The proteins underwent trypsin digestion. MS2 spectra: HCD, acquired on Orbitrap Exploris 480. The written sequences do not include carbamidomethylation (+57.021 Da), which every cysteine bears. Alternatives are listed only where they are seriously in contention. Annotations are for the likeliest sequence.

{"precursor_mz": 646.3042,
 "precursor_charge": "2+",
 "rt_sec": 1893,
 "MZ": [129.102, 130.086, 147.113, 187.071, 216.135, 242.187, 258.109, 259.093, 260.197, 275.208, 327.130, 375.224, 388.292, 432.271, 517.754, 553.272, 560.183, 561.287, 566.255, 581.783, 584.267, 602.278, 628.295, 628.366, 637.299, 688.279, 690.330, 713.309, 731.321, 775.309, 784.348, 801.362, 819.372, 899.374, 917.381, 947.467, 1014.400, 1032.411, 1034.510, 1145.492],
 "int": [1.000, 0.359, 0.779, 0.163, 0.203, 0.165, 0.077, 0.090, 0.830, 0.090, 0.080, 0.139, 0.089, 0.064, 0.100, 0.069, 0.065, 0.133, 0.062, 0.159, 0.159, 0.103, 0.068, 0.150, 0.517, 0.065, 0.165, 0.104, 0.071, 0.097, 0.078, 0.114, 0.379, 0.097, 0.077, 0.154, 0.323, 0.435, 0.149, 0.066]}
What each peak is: y_1-H2O (129.102); y_2 (260.197); y_1 (147.113); prec-H2O²⁺ (637.299); b_10 (1032.411); y_7 (819.372); y_1-NH3 (130.086); b_10-H2O (1014.400); SK internal (216.135); y_6 (690.330); y_2-H2O (242.187); b_2 (187.071); y_11²⁺ (581.783); b_6-H2O (584.267); y_8 (947.467); y_3 (375.224); y_5 (561.287); y_7-H2O (801.362); b_7-H2O (713.309); b_6 (602.278); y_9²⁺ (517.754); b_9-H2O (899.374); EE internal (259.093); b_4-H2O (327.130); b_8-H2O (784.348); b_9 (917.381); b_3 (258.109); b_7 (731.321); y_10²⁺ (553.272); b_11 (1145.492)
Candidates: {"EGASKEEADDIK": 0.99}
Modified residues: none | Backbone bonds with an ion: 10 of 11 | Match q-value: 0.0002 | Measured neutral mass: 1290.594 Da | Order not shown by the fragments: A8-D9